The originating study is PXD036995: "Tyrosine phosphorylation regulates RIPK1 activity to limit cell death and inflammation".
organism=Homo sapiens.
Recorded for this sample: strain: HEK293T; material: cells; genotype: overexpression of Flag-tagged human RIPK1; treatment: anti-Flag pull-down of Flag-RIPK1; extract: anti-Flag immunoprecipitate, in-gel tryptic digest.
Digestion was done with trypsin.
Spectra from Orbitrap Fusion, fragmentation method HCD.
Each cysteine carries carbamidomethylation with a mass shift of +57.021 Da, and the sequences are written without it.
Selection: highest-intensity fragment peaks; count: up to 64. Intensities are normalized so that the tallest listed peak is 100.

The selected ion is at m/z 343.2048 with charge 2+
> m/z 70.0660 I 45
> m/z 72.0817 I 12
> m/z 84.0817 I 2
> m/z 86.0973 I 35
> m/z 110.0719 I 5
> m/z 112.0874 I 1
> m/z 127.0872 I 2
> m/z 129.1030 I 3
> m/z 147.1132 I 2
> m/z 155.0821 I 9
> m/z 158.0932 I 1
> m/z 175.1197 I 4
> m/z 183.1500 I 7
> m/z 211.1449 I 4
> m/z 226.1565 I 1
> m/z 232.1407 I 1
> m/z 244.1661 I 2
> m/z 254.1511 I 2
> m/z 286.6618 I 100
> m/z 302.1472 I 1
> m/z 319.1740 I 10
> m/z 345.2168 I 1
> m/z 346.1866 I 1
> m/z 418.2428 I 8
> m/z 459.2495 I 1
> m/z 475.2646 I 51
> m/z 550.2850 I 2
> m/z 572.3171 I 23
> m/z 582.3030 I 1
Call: LPGVSGR
Reliability: 99%
Monoisotopic mass: 684.3919 Da
Error: +4.6 ppm
Explained intensity: 94%
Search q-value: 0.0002
Species: Homo sapiens
Marked peaks: imm. P at 70.07; imm. V at 72.08; imm. L/I at 86.10; imm. R-17 at 112.09; int PG-28 at 127.09; int PG at 155.08; y1-17 at 158.09; y1 at 175.12; a2 at 183.15; b2 at 211.14; y2 at 232.14; int PGV at 254.15; y6^2+ at 286.66; y3-17 at 302.15; y3 at 319.17; y4 at 418.24; y5 at 475.26; y6 at 572.32